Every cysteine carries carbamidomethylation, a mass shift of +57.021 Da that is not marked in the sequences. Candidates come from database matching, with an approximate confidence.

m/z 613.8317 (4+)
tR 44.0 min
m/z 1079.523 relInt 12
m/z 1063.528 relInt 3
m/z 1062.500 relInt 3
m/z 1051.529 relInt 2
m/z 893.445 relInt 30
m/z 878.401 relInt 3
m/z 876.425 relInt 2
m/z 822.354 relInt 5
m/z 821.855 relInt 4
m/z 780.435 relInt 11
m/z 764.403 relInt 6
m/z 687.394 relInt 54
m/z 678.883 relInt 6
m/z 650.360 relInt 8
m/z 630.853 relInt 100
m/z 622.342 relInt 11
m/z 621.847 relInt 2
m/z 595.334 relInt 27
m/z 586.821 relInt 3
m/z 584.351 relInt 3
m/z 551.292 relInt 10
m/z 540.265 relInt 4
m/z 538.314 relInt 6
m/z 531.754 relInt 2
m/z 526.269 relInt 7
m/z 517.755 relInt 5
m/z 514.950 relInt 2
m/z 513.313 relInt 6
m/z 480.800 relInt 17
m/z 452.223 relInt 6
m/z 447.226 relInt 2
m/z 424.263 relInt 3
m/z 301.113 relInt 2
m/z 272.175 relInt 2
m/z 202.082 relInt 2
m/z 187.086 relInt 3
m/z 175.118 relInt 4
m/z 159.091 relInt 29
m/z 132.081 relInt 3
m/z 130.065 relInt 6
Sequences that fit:
1) SNIHVVNEWIANDISSTKIRR 99%
Elemental formula: C106H174N34O33 | Protein match: Nicotinamide/nicotinic acid mononucleotide adenylyltransferase 1 (NMNAT1, Q9HAN9) | Position in protein: 208-228 | Taxon: Homo sapiens | Stretches of unproven order: S1-N2, I3-H4, I14-R20
Assignments: 159.091 -> W immonium, 175.118 -> y1, 202.082 -> b2, 301.113 -> AND internal, 447.226 -> b8^2+, 452.223 -> b4, 480.800 -> y8^2+, 531.754 -> b9-NH3^2+, 538.314 -> y9^2+, 540.265 -> b9^2+, 551.292 -> b5, 586.821 -> y10-NH3^2+, 595.334 -> y10^2+, 621.847 -> y11-H2O^2+, 622.342 -> y11-NH3^2+, 630.853 -> y11^2+, 650.360 -> b6, 678.883 -> y12-NH3^2+, 687.394 -> y12^2+, 764.403 -> b7, 780.435 -> y13^2+, 876.425 -> b8-NH3, 893.445 -> b8, 1051.529 -> a9, 1062.500 -> b9-NH3, 1079.523 -> b9

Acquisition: The sample comes from Homo sapiens. The enzyme used for digestion was trypsin. Ions fragmented via HCD.